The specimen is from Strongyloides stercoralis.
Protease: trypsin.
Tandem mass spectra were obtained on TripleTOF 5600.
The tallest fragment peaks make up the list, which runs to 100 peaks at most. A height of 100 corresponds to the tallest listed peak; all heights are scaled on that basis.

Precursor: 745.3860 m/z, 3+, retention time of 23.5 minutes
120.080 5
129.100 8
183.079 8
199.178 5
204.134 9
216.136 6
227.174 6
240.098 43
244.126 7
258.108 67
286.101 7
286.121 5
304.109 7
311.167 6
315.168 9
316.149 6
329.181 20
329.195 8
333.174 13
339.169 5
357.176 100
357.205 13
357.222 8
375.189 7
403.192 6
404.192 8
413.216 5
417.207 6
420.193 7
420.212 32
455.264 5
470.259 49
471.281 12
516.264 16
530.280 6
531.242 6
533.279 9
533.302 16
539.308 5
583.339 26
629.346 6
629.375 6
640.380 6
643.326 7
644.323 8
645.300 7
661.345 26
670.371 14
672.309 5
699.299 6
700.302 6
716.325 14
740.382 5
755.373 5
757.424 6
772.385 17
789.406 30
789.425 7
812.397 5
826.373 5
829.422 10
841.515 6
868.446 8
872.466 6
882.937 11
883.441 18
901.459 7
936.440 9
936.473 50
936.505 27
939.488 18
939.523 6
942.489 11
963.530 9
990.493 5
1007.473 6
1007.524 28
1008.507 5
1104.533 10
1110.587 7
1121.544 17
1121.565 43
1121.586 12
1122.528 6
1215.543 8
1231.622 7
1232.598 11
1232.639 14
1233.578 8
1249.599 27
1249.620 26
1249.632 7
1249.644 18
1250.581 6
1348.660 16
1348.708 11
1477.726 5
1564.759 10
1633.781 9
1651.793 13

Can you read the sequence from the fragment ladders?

With m/z 745.3860 and charge 3+, the precursor has a neutral mass of 2233.136 Da.

From the C-terminus, the y series, with water plus one proton (19.018) as its origin:
y2 204.134: +185.116 = possibly G + K (order not shown)
y3 333.174: +129.040 = E
y4 420.212: +87.038 = S
y5 533.302: +113.090 = L/I
y6 661.345: +128.043 = Q
y7 789.406: +128.061 = Q
y8 936.473: +147.067 = F
y9 1007.524: +71.051 = A
y10 1121.565: +114.041 = N
y11 1249.620: +128.055 = Q
y12 1348.708: +99.088 = V
Remaining mass between the last y ion and MH+: 885.44 = residues left unassigned

The b ladder begins at 1.007 (a proton) and is read from the N-terminus:
b ion 258.108: +257.101 = possibly A + W, or C(+57.02) + P, or E + Q (order not shown)
b ion 357.176: +99.068 = V
b ion 470.259: +113.083 = L/I
b ion 583.339: +113.080 = L/I
b ion 670.371: +87.032 = S

Across the two ladders, b 670.371 to the complement of y 1348.708: 216.07 = possibly D + T, or E + S (order not shown)

Together the steps give {257.101}VLLS{216.07}VQNAFQQLSE{185.116}, with each open stretch written as its mass. L is written for L/I.

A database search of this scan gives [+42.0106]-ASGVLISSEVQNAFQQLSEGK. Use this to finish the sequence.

Gap 257.101 -> [+42.0106]-ASG (257.101)
Gap 216.07 -> SE (216.075)
Gap 185.116 -> GK (185.116)
Whole peptide: calculated 2233.123 Da, measured 2233.136.

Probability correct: 0.99
Matched peaks: [(120.080, "imm F"), (129.100, "y1-H2O"), (183.079, "b2-H2O"), (204.134, "y2"), (227.174, "int(LI)"), (240.098, "b3-H2O"), (258.108, "b3"), (315.168, "y3-H2O"), (316.149, "y3-NH3"), (329.181, "a4"), (333.174, "y3"), (339.169, "b4-H2O"), (357.176, "b4"), (404.192, "int(FQQ)"), (413.216, "int(VQNA)"), (420.212, "y4"), (470.259, "b5"), (516.264, "y5-NH3"), (533.302, "y5"), (583.339, "b6"), (644.323, "y6-NH3"), (661.345, "y6"), (670.371, "b7"), (757.424, "b8"), (772.385, "y7-NH3"), (789.406, "y7"), (868.446, "b9-H2O"), (882.937, "y16(2+)"), (883.441, "y16(2+)+i"), (936.473, "y8"), (939.488, "y17(2+)"), (990.493, "y9-NH3"), (1007.524, "y9"), (1008.507, "y19-H2O(2+)"), (1104.533, "y10-NH3"), (1121.565, "y10"), (1231.622, "y11-H2O"), (1232.598, "y11-NH3"), (1249.620, "y11"), (1348.708, "y12"), (1477.726, "y13"), (1564.759, "y14"), (1633.781, "y15-H2O"), (1651.793, "y15")]